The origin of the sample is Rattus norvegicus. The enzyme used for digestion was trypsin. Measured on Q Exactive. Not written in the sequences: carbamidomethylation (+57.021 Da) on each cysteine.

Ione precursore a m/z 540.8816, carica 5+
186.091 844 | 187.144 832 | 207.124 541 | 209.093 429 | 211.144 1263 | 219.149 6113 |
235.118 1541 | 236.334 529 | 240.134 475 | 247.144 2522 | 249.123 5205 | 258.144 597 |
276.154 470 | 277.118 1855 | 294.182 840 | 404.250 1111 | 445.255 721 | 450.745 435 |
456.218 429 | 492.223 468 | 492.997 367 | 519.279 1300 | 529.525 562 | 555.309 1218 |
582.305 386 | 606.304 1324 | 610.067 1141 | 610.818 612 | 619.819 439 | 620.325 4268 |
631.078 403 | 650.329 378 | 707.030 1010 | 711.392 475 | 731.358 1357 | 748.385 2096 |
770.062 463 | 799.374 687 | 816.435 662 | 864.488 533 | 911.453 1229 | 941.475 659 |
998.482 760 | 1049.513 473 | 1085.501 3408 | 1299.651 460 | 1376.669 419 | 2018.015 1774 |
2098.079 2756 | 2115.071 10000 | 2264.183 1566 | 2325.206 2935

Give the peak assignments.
{"207.124": "internal PH-CO", "211.144": "internal PL", "219.149": "a2", "235.118": "internal PH", "247.144": "b2", "249.123": "internal FE-CO", "258.144": "y2-H2O", "276.154": "y2", "277.118": "internal FE", "404.250": "y3", "445.255": "internal PLPH", "456.218": "y7²⁺", "519.279": "y4", "620.325": "y5", "650.329": "y11²⁺", "731.358": "y6-NH3", "748.385": "y6", "911.453": "y7", "998.482": "y8", "1049.513": "y18-NH3²⁺", "1085.501": "y9", "1299.651": "y11", "2018.015": "y17", "2098.079": "y18-NH3", "2115.071": "y18", "2325.206": "y20"}

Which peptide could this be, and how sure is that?
VFEPLPHENKPLTLSSYQTDKEK
Certainty: very high, 99%
Competing matches: none

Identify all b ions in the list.
b2.

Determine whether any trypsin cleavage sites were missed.
1, C-terminal to K21.

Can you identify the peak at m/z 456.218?
m/z 456.218 is labelled y7²⁺, which refers to the last 7 residues (YQTDKEK), charge 2+.